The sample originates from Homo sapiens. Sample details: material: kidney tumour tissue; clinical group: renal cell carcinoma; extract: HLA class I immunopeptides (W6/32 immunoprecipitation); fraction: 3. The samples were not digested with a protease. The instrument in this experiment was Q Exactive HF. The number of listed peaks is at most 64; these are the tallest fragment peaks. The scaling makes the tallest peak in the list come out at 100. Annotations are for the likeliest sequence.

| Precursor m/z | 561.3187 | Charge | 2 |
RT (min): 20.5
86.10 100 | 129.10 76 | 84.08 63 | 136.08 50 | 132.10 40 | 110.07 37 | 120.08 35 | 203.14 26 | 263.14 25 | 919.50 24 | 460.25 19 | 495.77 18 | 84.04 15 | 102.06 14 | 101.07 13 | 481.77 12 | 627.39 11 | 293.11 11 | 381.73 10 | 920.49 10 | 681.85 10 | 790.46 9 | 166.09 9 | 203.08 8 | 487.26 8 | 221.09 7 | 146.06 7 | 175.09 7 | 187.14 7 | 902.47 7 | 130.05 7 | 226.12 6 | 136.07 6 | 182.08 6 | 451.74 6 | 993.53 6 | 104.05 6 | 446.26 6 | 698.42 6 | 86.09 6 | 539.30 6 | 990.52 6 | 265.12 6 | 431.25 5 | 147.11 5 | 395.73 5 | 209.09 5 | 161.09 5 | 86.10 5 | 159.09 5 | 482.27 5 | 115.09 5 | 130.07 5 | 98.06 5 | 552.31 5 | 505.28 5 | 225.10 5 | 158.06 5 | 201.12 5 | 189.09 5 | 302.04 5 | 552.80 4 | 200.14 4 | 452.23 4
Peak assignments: 132.10: y1 +L, 203.14: y2 +A, 993.53: y8, 627.39: b5, 790.46: b6 +Y, 395.73: b6²⁺, 919.50: b7 +E, 460.25: b7²⁺, 990.52: b8 +A, 495.77: b8²⁺, 902.47: b7-NH3, 451.74: b7-NH3²⁺, 487.26: b8-NH3²⁺, 552.31: prec-H2O²⁺, 552.80: prec-NH3²⁺, 84.04: E-H2O immonium, 84.08: K-NH3 immonium, 86.10: L/I immonium, 101.07: Q immonium, 102.06: E immonium, 136.08: Y immonium, 452.23: b7-NH3²⁺ isotope, 920.49: b7 isotope
Best hit: KQRTLYEAL
Assignment confidence: almost certain, 99%
Competing matches: nothing close
Modified residues: none
Formula: C50H84N14O15
Calculated monoisotopic mass: 1120.6241 Da
Precursor mass error: -1.1 ppm
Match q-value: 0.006
Source protein: Nesprin-1 (SYNE1, Q8NF91)
Taxon: Homo sapiens
Precursor neutral mass: 1120.623 Da